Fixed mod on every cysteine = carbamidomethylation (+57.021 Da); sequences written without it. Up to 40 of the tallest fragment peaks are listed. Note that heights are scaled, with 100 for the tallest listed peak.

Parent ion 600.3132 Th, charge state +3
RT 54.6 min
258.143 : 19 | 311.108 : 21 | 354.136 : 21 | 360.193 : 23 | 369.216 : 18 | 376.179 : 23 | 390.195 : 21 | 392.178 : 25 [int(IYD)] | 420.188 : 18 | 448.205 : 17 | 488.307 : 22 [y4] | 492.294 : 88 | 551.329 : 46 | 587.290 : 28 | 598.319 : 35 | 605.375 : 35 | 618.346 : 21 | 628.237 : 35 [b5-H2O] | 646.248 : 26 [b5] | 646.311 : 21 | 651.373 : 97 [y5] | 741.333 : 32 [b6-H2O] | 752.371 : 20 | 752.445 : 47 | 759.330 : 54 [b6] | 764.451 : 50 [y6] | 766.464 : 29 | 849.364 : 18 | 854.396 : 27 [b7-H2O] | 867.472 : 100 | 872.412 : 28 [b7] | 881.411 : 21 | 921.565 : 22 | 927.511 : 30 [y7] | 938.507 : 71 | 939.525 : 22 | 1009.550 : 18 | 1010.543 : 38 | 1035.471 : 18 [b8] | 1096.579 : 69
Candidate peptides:
* EDTHYLLYIYDLIK | 0.90
Modified residues: none; Calculated monoisotopic mass: 1797.9189 Da; Precursor error: -0.6 ppm; Bond coverage: 6 of 13; Observed mass: 1797.918 Da; Residues the ladder does not order: E1-Y5, D11-K14

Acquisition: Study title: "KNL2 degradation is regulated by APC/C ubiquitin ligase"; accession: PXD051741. The sample material stems from Arabidopsis thaliana. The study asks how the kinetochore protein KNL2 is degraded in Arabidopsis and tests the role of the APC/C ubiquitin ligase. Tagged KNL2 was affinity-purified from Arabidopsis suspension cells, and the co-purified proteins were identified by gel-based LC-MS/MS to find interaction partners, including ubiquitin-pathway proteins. Sample details: extract: IgG bead affinity purification, in-gel tryptic digest. Protease used: trypsin. Measured on maXis.